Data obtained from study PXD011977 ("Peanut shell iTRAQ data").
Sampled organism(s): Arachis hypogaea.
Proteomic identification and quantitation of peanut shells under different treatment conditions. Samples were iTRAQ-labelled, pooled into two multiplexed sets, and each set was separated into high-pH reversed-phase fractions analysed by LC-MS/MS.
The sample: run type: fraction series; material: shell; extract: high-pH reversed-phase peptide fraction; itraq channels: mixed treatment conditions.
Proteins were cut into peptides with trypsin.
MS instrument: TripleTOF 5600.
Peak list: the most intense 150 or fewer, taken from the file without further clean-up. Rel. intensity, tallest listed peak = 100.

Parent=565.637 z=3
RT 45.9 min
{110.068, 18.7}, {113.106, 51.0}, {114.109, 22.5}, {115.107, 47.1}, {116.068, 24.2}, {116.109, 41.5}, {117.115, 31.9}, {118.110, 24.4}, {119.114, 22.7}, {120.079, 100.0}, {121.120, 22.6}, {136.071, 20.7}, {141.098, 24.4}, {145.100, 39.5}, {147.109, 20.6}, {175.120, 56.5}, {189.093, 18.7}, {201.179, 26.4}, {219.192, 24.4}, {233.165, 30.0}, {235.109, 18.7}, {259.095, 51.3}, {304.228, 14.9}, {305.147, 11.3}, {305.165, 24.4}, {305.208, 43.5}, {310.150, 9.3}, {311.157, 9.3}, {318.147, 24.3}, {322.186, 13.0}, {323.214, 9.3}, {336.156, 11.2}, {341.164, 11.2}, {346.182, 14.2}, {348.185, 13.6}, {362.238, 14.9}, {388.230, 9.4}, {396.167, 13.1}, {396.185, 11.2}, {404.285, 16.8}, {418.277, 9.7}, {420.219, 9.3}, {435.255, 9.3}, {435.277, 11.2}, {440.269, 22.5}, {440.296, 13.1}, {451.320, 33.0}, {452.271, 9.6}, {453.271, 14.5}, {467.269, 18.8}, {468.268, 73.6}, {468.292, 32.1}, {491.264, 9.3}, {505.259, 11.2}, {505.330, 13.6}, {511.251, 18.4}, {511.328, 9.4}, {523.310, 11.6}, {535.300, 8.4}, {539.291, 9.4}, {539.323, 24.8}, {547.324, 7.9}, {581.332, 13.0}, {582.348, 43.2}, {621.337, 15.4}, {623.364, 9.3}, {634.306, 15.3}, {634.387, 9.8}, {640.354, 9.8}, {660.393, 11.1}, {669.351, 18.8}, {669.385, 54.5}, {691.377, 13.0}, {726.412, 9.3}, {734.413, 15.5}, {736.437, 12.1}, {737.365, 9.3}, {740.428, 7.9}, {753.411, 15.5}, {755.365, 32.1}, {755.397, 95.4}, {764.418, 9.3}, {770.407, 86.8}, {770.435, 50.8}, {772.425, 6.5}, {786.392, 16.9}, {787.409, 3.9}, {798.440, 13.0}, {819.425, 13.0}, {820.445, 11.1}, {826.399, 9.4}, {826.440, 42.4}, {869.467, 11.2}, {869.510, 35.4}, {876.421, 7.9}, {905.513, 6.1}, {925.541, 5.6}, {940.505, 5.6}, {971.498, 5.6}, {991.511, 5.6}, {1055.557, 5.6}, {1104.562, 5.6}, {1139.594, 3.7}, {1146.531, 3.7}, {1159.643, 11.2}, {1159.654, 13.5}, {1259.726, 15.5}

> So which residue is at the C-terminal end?
Arginine [R].

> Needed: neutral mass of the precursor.
1693.889 Da, obtained as 3 × (m/z − 1.00728).

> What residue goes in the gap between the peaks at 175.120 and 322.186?
With a residue mass of 147.068, phenylalanine (F) matches the gap of 147.066.

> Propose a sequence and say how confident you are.
1) [iTRAQ8plex]-YATN[Deamidated]AVTSFIFR (confidence 0.98)

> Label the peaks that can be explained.
ion	m/z
tag reporter	113.106
tag reporter	114.109
tag reporter	115.107
tag reporter	116.109
tag reporter	117.115
tag reporter	118.110
tag reporter	119.114
tag reporter	121.120
y1	175.120
y2-NH3	305.165
y2	322.186
y7(2+)	435.255
y3	435.277
b1	468.268
a2	511.328
b2	539.323
y4	582.348
b3	640.354
y5	669.385
b4-H2O	737.365
y6-NH3	753.411
b4	755.397
y6	770.407
a5	798.440
b5	826.440
y7	869.510
y9	1055.557
y10-NH3	1139.594

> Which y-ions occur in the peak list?
y1, y2, y3, y4, y5, y6, y7 and y9.

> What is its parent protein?
Aspartyl aminopeptidase (Ahy_B01g054211, A0A445ATI1), residues 389 to 400 (not unique: other genes encoding it, 1).

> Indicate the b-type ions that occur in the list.
b1, b2, b3, b4 and b5.